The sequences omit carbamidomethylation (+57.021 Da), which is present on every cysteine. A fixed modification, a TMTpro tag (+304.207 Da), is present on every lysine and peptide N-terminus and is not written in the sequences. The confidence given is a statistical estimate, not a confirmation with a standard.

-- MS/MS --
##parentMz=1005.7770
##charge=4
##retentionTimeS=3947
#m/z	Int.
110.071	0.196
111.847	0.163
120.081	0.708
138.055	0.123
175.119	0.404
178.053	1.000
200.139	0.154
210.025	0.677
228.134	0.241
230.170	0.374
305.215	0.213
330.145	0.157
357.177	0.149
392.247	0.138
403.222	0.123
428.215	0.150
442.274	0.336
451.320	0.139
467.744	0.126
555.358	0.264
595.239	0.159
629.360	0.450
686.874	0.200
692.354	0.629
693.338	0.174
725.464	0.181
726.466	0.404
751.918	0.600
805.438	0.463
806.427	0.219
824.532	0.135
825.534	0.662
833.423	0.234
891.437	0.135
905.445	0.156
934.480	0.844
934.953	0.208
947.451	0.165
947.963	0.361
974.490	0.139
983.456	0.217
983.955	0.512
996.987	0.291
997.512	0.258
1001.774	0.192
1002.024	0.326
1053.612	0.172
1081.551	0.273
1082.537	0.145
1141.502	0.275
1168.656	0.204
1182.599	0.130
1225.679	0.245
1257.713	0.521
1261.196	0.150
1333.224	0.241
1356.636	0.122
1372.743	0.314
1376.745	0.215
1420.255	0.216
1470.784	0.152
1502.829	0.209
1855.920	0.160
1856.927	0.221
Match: SENGLEFTSSGSANTETTKVNGSLETKYR (high)
Monoisotopic mass: 4019.0905 Da
Matched intensity: 26%
Backbone bonds with an ion: 8 of 28
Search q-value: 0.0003
Protein: Non-selective voltage-gated ion channel VDAC1 (Vdac1, Q60932)
Position in protein: 48-76
Measured neutral mass: 4019.079 Da
Stretches of unproven order: E2-G4, S9-N21, G22-Y28
Fragment annotation:
m/z 120.081: immonium F
m/z 175.119: y1
m/z 305.215: whole tag
m/z 392.247: b1
m/z 629.360: y8²⁺
m/z 692.354: b4
m/z 805.438: b5
m/z 934.480: b6
m/z 1081.551: b7
m/z 1182.599: b8
m/z 1257.713: y8

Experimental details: The study covers Acyrthosiphon pisum and Mus musculus. Sample details: material: tissue membrane protein fraction (pooled TMT mix of six tissues); tmt channels: kidney, heart, brain, liver, brown adipose tissue, white adipose tissue (2 replicates each), tissue mixture; extract: SDC-ACE enriched de-palmitoylated peptides; method: TMTpro labelling, high pH RP fractionation, Orbitrap Exploris 480, HCD; fraction: high pH fraction 05. Proteins were proteolysed with trypsin. Acquired with HCD fragmentation.